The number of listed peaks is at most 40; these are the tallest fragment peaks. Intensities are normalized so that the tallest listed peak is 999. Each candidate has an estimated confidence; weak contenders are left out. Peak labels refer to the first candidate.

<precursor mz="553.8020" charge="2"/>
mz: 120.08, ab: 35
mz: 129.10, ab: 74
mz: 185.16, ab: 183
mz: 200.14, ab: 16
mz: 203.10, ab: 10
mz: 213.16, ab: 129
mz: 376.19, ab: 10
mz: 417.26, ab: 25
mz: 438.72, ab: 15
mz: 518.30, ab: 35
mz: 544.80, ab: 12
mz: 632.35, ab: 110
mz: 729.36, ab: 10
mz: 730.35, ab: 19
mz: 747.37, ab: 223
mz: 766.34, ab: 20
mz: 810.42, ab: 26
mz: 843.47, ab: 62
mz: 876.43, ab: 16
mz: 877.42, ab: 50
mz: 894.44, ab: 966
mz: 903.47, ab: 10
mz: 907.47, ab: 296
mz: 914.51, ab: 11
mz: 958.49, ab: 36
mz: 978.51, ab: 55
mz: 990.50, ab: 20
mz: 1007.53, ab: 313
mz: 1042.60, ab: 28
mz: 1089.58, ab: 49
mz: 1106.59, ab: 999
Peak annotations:
120.08 → imm F
129.10 → y1-H2O
185.16 → a2
213.16 → b2
376.19 → internal-LFD
417.26 → y4
438.72 → y8-H2O^2+
518.30 → y5
632.35 → y6
747.37 → b7
876.43 → y8-H2O
877.42 → y8-NH3
894.44 → y8
903.47 → b8
990.50 → y9-NH3
1007.53 → y9
1106.59 → precursor
Match: VLFDNTGRGK (confidence 99%)
Formula: C48H79N15O15; Precursor error: +1.3 ppm; Bond coverage: 7 of 9; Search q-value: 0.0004; Source protein: AP-1 complex subunit mu-1 (AP1M1, Q9BXS5); Location: 218-227; Species: Homo sapiens; Observed mass: 1105.589 Da; Residues whose order the peaks leave open: F3-D4, G9-K10

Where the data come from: This one is from Homo sapiens. No protease was used to prepare these peptides. MS instrument: Orbitrap Fusion Lumos.